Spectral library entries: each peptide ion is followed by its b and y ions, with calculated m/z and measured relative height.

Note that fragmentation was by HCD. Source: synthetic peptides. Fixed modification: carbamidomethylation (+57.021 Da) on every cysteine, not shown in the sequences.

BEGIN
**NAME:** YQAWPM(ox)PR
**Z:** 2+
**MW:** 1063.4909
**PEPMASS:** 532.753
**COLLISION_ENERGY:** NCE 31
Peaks
  175.1190 900 [y(1)]
  258.6336 500 [y(4)++]
  272.1717 900 [y(2)]
  292.1292 6201 [b(2)]
  363.1663 3899 [b(3)]
  451.2211 200 [y(7)++]
  516.2599 7997 [y(4)]
  549.2456 200 [b(4)]
  702.3392 3200 [y(5)]
  773.3763 9999 [y(6)]
  901.4349 500 [y(7)]
END

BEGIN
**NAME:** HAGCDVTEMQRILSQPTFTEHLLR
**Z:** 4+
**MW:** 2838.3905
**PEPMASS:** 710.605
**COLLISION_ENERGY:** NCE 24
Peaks
  175.1190 2142 [y(1)]
  209.1033 5712 [b(2)]
  269.6766 1428 [y(4)++]
  288.2030 2856 [y(2)]
  371.1529 714 [b(7)++]
  384.7218 1428 [y(6)++]
  401.2871 714 [y(3)]
  458.2560 1428 [y(7)++]
  504.5746 714 [b(13)+++]
  538.3460 2856 [y(4)]
  541.1824 1428 [b(5)]
  557.3062 9999 [y(9)++]
  621.3355 714 [y(10)++]
  642.3050 2142 [b(17)+++]
  657.3595 1428 [y(16)+++]
  667.3886 2856 [y(5)]
  699.8163 2856 [b(12)++]
  756.3583 2856 [b(13)++]
  768.4363 5000 [y(6)]
  799.8743 2142 [b(14)++]
  813.7109 1428 [b(21)+++]
  851.4055 1428 [b(22)+++]
  858.7650 714 [y(21)+++]
  863.9036 9286 [b(15)++]
  877.7721 3571 [y(22)+++]
  901.4512 2856 [y(23)+++]
  915.5047 4284 [y(7)]
  962.9539 1428 [b(17)++]
  1016.5524 1428 [y(8)]
  1036.4880 714 [b(18)++]
  1113.6051 3571 [y(9)]
  1151.5332 714 [b(20)++]
END

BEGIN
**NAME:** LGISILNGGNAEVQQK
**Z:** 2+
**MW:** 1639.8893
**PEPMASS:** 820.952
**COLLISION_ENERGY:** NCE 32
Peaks
  147.1128 2118 [y(1)]
  171.1128 1882 [b(2)]
  275.1714 1529 [y(2)]
  284.1969 2118 [b(3)]
  371.2289 5058 [b(4)]
  403.2299 3059 [y(3)]
  484.3130 1647 [b(5)]
  502.2984 4587 [y(4)]
  579.2991 353 [y(11)++]
  631.3409 1999 [y(5)]
  702.3781 1882 [y(6)]
  816.4210 941 [y(7)]
  873.4424 2235 [y(8)]
  930.4639 7529 [y(9)]
  1044.5068 9999 [y(10)]
  1157.5909 8588 [y(11)]
  1270.6750 1647 [y(12)]
  1357.7070 1647 [y(13)]
END

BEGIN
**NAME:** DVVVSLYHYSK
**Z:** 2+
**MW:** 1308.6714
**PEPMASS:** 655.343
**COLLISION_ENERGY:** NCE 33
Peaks
  147.1128 400 [y(1)]
  215.1026 9999 [b(2)]
  234.1448 700 [y(2)]
  314.1711 5497 [b(3)]
  397.2082 1500 [y(3)]
  405.7109 100 [y(6)++]
  413.2395 500 [b(4)]
  449.2269 700 [y(7)++]
  498.7611 800 [y(8)++]
  500.2715 200 [b(5)]
  534.2671 2199 [y(4)]
  548.2953 900 [y(9)++]
  697.3304 1800 [y(5)]
  810.4145 1100 [y(6)]
  897.4465 6098 [y(7)]
  913.4778 100 [b(8)]
  996.5149 4099 [y(8)]
  1095.5834 1700 [y(9)]
END